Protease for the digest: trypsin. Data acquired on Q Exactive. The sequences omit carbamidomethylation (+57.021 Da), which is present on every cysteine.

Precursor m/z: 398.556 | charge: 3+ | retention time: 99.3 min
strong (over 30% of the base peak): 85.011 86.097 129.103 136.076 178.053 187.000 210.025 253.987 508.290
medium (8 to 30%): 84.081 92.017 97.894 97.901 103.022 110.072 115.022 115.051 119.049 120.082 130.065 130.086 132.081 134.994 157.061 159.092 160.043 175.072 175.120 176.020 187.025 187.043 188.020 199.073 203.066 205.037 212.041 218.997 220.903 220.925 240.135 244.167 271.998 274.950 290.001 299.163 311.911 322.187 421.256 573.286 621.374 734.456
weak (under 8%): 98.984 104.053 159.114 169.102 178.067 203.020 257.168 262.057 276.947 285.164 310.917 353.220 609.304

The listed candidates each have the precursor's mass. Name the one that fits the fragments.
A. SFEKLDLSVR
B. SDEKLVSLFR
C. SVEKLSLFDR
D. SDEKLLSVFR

D
Ion types: b and y; matched: 1 for A, 6 for B, 1 for C and 8 for D.

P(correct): 0.99
Ion assignments: 86.10 is Imm-L/I; 508.29 is y4+; 322.19 is y2+; 84.08 is Imm-K-NH3; 621.37 is y5+; 734.46 is y6+; 421.26 is y3+; 573.29 is b5+; 120.08 is Imm-F; 175.12 is y1+; 203.07 is b2+; 175.07 is a2+